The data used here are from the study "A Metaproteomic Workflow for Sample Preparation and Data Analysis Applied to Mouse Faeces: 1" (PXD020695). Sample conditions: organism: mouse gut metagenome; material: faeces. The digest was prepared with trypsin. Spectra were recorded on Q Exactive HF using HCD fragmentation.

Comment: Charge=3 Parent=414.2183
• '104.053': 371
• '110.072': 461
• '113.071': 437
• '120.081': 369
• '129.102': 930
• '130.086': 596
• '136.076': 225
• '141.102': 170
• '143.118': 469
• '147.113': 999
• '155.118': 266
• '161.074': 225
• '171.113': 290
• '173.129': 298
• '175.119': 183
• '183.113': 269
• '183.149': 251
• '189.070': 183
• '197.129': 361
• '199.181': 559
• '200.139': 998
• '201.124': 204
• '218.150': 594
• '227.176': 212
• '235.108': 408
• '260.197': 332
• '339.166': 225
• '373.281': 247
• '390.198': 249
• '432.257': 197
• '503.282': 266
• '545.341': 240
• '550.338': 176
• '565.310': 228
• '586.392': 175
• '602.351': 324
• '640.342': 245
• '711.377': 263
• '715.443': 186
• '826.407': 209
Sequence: N(deam)IGIMAHIDAGK [probable, 85%]
Mods: deamidation on N1
Molecular formula: C53H89N15O17S
Precursor neutral mass: 1239.633 Da
Matched peaks: imm M 104.053 | imm H 110.072 | y1-H2O 129.102 | y1-NH3 130.086 | y1 147.113 | a2 201.124 | y4 390.198 | y5 503.282 | y6 640.342 | y7 711.377